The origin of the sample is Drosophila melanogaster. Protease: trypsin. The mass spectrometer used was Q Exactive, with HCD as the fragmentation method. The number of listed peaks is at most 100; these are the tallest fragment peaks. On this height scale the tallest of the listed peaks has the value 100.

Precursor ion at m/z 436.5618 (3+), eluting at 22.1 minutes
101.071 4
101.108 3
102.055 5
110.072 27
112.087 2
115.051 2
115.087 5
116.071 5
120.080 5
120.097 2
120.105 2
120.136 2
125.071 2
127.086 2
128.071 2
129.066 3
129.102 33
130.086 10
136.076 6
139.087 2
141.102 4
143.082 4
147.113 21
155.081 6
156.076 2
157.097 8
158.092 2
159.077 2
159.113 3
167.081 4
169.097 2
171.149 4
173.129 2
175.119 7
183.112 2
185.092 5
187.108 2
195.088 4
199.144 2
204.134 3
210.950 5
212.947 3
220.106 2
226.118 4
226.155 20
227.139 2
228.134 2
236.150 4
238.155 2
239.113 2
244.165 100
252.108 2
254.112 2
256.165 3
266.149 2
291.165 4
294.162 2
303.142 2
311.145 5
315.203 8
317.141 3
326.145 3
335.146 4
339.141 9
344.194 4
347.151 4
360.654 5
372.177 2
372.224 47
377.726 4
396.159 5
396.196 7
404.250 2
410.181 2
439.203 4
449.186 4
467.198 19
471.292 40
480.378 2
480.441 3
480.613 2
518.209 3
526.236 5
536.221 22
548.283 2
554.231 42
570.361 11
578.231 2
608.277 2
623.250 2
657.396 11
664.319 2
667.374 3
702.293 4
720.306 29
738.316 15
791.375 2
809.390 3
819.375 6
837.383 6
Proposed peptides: {"SGGHGASPSVVGAPK": "high"}
Precursor error: +0.5 ppm; Intensity explained: 80%; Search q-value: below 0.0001; Protein's organism: Drosophila melanogaster; Precursor neutral mass: 1306.664 Da; Order not fixed by the main ion series: S1-H4
Explained peaks: 147.11 y1; 244.17 y2; 315.20 y3; 372.22 y4; 471.29 y5; 236.15 y5²⁺; 570.36 y6; 657.40 y7; 377.73 y8²⁺; 339.14 b4; 396.16 b5; 467.20 b6; 554.23 b7; 326.15 b8²⁺; 738.32 b9; 837.38 b10; 129.10 y1-H2O; 130.09 y1-NH3; 226.16 y2-H2O; 227.14 y2-NH3; 449.19 b6-H2O; 536.22 b7-H2O; 317.14 b8-H2O²⁺; 720.31 b9-H2O; 360.65 b9-H2O²⁺; 819.38 b10-H2O; 311.15 a4; 439.20 a6; 526.24 a7; 809.39 a10; 101.07 int(GA-CO); 115.05 int(GG); 129.07 int(GA); 141.10 int(AP-CO); 157.10 int(VG); 159.08 int(AS); 159.11 int(SV-CO); 167.08 int(SP-H2O); 169.10 int(AP); 171.15 int(VV-CO); 185.09 int(SP); 187.11 int(SV); 195.09 int(GH); 199.14 int(VV); 226.12 int(GAP); 228.13 int(VGA); 252.11 int(GGH); 256.17 int(VVG); 101.11 K immonium; 110.07 H immonium